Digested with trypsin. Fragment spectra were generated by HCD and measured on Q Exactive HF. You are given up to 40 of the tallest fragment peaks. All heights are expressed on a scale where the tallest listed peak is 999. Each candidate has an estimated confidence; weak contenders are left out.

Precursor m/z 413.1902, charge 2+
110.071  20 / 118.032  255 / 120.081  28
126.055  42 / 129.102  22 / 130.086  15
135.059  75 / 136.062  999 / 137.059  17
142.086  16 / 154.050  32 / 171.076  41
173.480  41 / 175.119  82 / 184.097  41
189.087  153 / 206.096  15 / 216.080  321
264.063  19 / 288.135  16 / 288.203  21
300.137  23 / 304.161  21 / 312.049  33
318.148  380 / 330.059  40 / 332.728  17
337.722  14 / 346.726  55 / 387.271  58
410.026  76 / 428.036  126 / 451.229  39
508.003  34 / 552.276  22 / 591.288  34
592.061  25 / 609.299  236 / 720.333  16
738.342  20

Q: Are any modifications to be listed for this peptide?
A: None to report.

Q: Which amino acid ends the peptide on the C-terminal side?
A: R = arginine.

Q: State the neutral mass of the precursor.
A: Mass (neutral) 824.366 Da, computed as (m/z − 1.00728) × 2.

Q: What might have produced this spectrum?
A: SEGTFER
Certainty: 99%

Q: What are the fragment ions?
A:
- 120.08: imm. F
- 175.12: y1
- 189.09: a2
- 304.16: y2
- 451.23: y3
- 552.28: y4
- 591.29: y5-18
- 609.30: y5
- 720.33: y6-18
- 738.34: y6

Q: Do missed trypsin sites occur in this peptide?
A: No missed sites.